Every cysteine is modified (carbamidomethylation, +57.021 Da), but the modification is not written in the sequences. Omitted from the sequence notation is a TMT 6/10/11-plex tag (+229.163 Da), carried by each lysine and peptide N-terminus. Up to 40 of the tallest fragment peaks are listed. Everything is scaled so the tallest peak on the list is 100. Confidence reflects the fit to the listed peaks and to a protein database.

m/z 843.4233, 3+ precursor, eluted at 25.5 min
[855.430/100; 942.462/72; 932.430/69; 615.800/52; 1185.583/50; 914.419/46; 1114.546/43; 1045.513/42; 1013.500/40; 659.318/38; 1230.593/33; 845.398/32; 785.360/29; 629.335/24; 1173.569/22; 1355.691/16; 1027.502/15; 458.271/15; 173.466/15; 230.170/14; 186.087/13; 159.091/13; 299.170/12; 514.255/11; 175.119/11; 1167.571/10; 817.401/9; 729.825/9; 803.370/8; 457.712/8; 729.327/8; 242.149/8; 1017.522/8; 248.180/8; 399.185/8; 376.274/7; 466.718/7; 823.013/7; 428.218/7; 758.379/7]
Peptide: EEGNWSIQGIATASPEGNPVSR
Match confidence: 99%
Alternative assignments: none
Bonds covered: 15 of 21 | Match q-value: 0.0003 | Taxon: Chaetomium thermophilum | Neutral mass: 2527.248 Da
Fragment matches: 159.091 -> Imm-W, 175.119 -> y_1, 186.087 -> int. QG, 230.170 -> whole tag, 242.149 -> int. IQ, 299.170 -> int. IQG, 428.218 -> y_8^2, 458.271 -> y_4, 629.335 -> y_6, 659.318 -> b_4, 758.379 -> y_7, 817.401 -> a_5, 845.398 -> b_5, 855.430 -> y_8, 914.419 -> b_6-H2O, 932.430 -> b_6, 942.462 -> y_9, 1013.500 -> y_10, 1017.522 -> a_7, 1027.502 -> b_7-H2O, 1045.513 -> b_7, 1114.546 -> y_11, 1167.571 -> y_12-H2O, 1173.569 -> b_8, 1185.583 -> y_12, 1230.593 -> b_9, 1355.691 -> y_14

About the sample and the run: The sample was sourced from Thermochaetoides thermophila. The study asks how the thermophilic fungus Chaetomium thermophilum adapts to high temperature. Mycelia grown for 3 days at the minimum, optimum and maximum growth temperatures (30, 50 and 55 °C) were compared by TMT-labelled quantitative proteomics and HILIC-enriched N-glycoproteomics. Sample conditions: strain: CGMCC 3.17990; material: mycelium; medium: CCM medium; time: 3 days growth; temperature: 30, 50 and 55 °C mixed in one TMT set; fraction: 12. Digestion enzyme: trypsin. Acquisition details: instrument Q Exactive Plus, fragmentation HCD.